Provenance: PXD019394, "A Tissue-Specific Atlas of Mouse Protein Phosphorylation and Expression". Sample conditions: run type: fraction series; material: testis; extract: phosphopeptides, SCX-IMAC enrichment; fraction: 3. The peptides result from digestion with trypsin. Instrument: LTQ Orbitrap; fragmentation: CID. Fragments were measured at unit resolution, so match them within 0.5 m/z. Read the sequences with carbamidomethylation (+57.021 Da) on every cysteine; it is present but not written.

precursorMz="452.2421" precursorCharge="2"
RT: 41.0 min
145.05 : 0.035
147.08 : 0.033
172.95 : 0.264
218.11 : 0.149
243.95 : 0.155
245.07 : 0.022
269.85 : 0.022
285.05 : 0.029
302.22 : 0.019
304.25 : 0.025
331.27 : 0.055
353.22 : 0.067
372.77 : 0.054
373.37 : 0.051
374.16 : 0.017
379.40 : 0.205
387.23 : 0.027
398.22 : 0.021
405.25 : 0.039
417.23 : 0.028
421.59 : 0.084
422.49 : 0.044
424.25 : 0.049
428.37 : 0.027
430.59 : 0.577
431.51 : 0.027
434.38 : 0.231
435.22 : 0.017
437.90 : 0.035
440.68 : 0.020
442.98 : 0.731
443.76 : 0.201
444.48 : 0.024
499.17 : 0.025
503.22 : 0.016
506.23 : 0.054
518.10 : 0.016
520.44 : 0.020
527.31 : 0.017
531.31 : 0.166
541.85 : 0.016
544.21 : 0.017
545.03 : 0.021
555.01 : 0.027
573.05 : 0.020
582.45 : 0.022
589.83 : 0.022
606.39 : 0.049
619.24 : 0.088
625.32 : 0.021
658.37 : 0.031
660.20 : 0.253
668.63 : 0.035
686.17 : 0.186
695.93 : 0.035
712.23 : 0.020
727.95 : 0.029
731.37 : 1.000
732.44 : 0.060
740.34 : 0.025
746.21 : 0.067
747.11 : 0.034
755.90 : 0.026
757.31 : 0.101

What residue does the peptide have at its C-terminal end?
K (lysine).

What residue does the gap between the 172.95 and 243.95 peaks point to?
The gap equals 71.00 and corresponds to alanine (A), which has a residue mass of 71.04.

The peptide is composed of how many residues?
Residue count: 8.

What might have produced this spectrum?
  [+43.0058]-EAESLIAK (prob. 0.90)

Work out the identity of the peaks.
  731.37 y7
  442.98 p-H2O^2
  172.95 b1
  660.20 y6
  686.17 b6
  531.31 y5
  243.95 b2
  218.11 y2
  757.31 b7
  732.44 y7 isotope
  331.27 y3
  145.05 a1
  147.08 y1

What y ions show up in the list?
y1, y2, y3, y5, y6 and y7.

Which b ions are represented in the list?
b1, b2, b6 and b7.

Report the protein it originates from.
T-complex protein 1 subunit beta (Cct2, P80314), residues 112 to 119.

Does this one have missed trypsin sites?
None.